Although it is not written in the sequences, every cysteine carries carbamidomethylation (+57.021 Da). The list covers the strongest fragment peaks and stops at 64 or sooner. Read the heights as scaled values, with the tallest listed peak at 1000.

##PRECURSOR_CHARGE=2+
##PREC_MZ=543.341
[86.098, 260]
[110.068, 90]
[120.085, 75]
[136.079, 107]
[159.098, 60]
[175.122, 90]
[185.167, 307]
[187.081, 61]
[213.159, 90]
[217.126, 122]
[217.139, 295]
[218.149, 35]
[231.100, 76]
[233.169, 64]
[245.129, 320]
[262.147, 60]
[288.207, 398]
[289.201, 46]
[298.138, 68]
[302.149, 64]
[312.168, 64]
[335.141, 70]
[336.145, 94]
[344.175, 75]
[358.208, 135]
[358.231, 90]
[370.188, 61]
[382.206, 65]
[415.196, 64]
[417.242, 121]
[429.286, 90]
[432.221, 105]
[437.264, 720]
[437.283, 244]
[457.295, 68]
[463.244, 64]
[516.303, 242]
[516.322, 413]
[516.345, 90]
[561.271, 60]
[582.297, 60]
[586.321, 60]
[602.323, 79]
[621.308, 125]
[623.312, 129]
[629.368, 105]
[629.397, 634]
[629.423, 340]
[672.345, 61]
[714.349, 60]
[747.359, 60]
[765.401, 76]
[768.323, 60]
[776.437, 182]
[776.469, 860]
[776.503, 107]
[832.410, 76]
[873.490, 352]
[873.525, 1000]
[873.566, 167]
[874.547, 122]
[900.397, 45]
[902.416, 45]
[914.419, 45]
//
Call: LVPFLVELR
Conf.: confident, 99%
Mods: none | Theoretical neutral mass: 1084.6645 Da | Explained intensity: 50% | Protein match: Piezo-type mechanosensitive ion channel component 1 (PIEZO1, Q92508) | Location: 2111-2119 | Taxon: Homo sapiens | Neutral mass: 1084.667 Da | Residues the ladder does not order: L1-V2
Marked peaks: imm. L/I = 86.098, y1 = 175.122, a2 = 185.167, b2 = 213.159, PF internal = 245.129, y2 = 288.207, y3 = 417.242, y7²⁺ = 437.264, y4 = 516.322, y5 = 629.397, y6 = 776.469, y7 = 873.525

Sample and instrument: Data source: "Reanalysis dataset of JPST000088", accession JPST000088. The biological material was derived from Homo sapiens. The protease here was trypsin. Spectra were acquired on TripleTOF 5600.